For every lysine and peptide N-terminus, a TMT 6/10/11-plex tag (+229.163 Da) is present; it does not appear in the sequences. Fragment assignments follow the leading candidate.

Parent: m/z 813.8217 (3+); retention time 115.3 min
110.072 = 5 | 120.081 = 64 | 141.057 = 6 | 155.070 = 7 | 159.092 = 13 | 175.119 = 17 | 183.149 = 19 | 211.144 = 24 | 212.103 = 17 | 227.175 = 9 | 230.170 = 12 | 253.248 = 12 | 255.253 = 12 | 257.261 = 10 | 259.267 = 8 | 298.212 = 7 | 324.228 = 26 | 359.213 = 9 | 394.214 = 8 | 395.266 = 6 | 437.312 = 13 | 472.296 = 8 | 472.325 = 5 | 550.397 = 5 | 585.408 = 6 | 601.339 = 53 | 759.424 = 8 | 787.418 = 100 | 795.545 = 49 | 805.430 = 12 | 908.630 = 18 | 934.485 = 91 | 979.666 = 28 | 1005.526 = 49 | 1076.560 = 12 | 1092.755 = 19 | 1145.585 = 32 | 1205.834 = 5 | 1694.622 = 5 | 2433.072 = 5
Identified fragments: y1 +R (175.119), y4 +LLA (472.325), y5 +I (585.408), y7 +PI (795.545), y8 +L (908.630), y9 +A (979.666), y10 +L (1092.755), y11 +L (1205.834), b1 +E (359.213), b2 +L (472.296), b3 +E (601.339), b4 +W (787.418), b5 +F (934.485), b6 +A (1005.526), b7 +A (1076.560), b8-H2O (1145.585), a4 (759.424), internal LP-CO (183.149), internal LP (211.144), internal LL (227.175), internal ALL (298.212), internal LPI (324.228), internal LALP (395.266), internal LPII (437.312), internal PIILL (550.397), imm(F) (120.081), imm(W) (159.092), intact tag (230.170)
Assignment: ELEWFAASALLALPIILLAR
Assignment confidence: near certain, 99%
Also possible: none found
Mods: only the fixed ones
Calculated mass: 2438.4504 Da
Mass error: -2.9 ppm
Cleavages seen: 15 of 19
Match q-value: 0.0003
Species: Pisum sativum

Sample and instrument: Biological source: Lathyrus oleraceus subsp. oleraceus. Conditions of this sample: material: seed protein isolate. The proteins had been digested by trypsin. The instrument was Q Exactive.